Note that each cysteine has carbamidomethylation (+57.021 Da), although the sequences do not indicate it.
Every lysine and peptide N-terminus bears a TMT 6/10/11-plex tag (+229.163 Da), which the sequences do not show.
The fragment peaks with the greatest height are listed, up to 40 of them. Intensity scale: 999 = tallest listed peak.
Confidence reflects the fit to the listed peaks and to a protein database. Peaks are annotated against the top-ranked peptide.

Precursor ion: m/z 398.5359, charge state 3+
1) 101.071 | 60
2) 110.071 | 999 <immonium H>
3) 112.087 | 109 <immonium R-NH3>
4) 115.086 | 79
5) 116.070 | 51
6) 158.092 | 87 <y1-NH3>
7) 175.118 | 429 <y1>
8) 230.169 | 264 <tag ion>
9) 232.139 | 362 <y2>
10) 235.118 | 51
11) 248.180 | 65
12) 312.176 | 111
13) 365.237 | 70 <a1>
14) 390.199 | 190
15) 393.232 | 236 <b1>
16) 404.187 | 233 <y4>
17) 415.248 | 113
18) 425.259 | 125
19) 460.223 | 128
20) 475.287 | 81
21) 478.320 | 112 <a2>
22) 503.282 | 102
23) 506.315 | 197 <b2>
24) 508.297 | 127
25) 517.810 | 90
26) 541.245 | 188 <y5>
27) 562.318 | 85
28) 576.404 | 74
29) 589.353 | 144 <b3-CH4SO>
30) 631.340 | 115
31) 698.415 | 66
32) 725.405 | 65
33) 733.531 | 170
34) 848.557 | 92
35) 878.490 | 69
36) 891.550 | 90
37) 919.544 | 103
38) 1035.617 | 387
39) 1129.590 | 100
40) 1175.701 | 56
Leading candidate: YIM[Oxidation]HGDGR
P(correct): 99%
Modified residues: oxidation on M3
Chemical formula: C48[13C]4H81N14[15N]O15S
Calculated monoisotopic mass: 1192.5862 Da
Intensity explained: 55%
Bond coverage: 6 of 7
Source protein: Choline/carnitine acyltransferase domain-containing protein (NEMVEDRAFT_v1g244361, A7SCT1)
Location: 444-451
Organism: Nematostella vectensis
Observed mass: 1192.586 Da

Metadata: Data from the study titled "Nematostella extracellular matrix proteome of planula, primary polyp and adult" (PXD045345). The sample was sourced from Nematostella vectensis. Experimental condition: material: decellularized mesoglea (extracellular matrix). The peptides come from proteins digested with trypsin. Note that the instrument was Q Exactive.